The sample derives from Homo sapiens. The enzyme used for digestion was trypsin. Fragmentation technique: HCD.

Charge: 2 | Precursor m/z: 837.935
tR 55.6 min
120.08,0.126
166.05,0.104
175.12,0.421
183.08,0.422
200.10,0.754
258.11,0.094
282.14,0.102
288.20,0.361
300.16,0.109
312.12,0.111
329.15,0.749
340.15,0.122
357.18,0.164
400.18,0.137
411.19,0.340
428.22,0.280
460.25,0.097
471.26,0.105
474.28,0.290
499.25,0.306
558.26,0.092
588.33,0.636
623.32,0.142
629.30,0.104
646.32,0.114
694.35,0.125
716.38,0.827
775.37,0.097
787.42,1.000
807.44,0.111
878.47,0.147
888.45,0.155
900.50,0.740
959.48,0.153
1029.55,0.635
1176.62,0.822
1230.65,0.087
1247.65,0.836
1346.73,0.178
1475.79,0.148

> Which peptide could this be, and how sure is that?
#1 AQEVAFQ(+0.98)LAQNWIR - almost certain, 99%

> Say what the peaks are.
787.42 is y6 | 1247.65 is y10 | 716.38 is y5 | 1176.62 is y9 | 200.10 is b2 | 329.15 is b3 | 900.50 is y7 | 588.33 is y4 | 1029.55 is y8 | 183.08 is b2-NH3 | 175.12 is y1 | 288.20 is y2 | 411.19 is b4-NH3 | 499.25 is b5 | 474.28 is y3 | 428.22 is b4 | 1346.73 is y11 | 357.18 is int(QEV) | 888.45 is b8 | 959.48 is b9 | 120.08 is Imm-F | 646.32 is b6 | 312.12 is b3-NH3 | 300.16 is int(EVA) | 471.26 is a5 | 629.30 is b6-NH3 | 282.14 is int(EVA-H2O) | 775.37 is b7 | 258.11 is int(QE)

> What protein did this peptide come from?
Trehalase (TREH, O43280), residues 487 to 500.